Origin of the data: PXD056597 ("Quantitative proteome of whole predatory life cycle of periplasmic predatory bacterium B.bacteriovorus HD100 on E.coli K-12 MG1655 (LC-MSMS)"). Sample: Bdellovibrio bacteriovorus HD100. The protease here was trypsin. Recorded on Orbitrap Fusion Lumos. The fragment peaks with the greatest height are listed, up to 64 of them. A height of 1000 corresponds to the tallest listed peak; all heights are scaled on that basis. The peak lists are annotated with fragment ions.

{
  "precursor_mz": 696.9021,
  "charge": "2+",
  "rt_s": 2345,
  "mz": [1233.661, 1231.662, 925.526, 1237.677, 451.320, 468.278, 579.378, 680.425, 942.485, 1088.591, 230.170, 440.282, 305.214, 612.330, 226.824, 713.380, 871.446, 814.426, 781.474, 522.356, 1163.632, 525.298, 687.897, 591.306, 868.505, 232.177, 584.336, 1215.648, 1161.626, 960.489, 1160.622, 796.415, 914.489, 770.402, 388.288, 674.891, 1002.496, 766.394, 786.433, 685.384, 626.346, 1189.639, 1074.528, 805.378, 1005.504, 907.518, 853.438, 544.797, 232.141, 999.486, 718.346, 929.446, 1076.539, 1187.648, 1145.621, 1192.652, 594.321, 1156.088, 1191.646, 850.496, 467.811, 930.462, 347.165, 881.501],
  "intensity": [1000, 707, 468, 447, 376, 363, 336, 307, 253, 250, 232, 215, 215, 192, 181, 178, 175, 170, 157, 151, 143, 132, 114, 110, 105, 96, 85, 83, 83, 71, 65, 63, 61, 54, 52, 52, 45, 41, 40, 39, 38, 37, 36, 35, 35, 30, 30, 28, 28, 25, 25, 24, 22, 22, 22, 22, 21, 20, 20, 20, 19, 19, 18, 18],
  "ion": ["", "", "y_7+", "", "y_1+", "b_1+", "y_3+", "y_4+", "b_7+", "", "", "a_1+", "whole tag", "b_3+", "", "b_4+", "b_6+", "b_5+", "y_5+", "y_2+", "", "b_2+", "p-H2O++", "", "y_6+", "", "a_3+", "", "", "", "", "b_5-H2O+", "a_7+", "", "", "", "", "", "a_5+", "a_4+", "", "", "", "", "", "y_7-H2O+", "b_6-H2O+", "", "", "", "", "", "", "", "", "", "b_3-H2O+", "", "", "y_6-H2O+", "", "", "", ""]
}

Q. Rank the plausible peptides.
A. [TMTpro]-YGSTTGAK[TMTpro]
Estimated confidence: 99%

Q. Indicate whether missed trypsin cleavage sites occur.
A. Count: 0.